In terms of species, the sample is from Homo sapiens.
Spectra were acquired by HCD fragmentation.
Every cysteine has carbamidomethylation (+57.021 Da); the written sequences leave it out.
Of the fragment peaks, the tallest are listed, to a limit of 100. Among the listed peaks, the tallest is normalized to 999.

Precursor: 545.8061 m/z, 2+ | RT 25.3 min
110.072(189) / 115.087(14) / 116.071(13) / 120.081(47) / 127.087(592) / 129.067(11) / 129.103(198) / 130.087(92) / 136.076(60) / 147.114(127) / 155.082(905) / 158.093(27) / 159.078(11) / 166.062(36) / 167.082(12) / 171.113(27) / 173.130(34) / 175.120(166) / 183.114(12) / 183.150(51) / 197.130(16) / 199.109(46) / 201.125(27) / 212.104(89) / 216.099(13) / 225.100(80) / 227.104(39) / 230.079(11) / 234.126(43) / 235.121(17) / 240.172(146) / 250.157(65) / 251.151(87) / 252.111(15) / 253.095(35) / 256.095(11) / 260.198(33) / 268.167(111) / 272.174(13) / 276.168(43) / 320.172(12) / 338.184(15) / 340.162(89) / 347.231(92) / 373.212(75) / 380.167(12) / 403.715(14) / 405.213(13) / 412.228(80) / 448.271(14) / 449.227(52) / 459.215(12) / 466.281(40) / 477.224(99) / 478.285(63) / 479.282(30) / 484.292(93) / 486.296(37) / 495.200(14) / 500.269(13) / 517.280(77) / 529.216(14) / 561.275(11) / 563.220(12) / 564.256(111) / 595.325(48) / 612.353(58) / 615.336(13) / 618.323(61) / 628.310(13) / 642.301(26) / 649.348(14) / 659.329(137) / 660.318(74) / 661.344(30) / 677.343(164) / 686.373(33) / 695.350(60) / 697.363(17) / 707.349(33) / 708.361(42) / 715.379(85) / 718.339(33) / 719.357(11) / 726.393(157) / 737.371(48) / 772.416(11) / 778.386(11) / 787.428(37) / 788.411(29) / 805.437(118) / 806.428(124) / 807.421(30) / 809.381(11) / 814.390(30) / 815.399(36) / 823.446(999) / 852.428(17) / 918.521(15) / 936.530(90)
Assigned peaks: {"147.11": "y1 +K", "260.20": "y2 +L", "347.23": "y3 +S", "484.29": "y4 +H", "612.35": "y5 +Q", "726.39": "y6 +N", "823.45": "y7 +P", "412.23": "y7^2", "936.53": "y8 +L", "155.08": "b2 +GP", "268.17": "b3 +L", "129.10": "y1-H2O", "130.09": "y1-NH3", "466.28": "y4-H2O", "595.33": "y5-NH3", "805.44": "y7-H2O", "806.43": "y7-NH3", "403.72": "y7-NH3^2", "918.52": "y8-H2O", "250.16": "b3-H2O", "814.39": "b8-NH3", "127.09": "a2", "240.17": "a3", "173.13": "internal-SL-CO", "183.11": "internal-SL-H2O", "201.13": "internal-SL", "212.10": "internal-PN", "225.10": "internal-HS", "320.17": "internal-HSL-H2O", "338.18": "internal-HSL", "340.16": "internal-PNQ", "380.17": "internal-NQH", "477.22": "internal-PNQH", "564.26": "internal-PNQHS", "677.34": "internal-PNQHSL", "110.07": "imm(H)"}
Top candidate: GPLPNQHSLK - high, 99%
Modifications: none; Formula: C48H79N15O14; Precursor error: +4.2 ppm; Backbone bonds with an ion: 8 of 9; Source protein: Angiomotin (AMOT, Q4VCS5)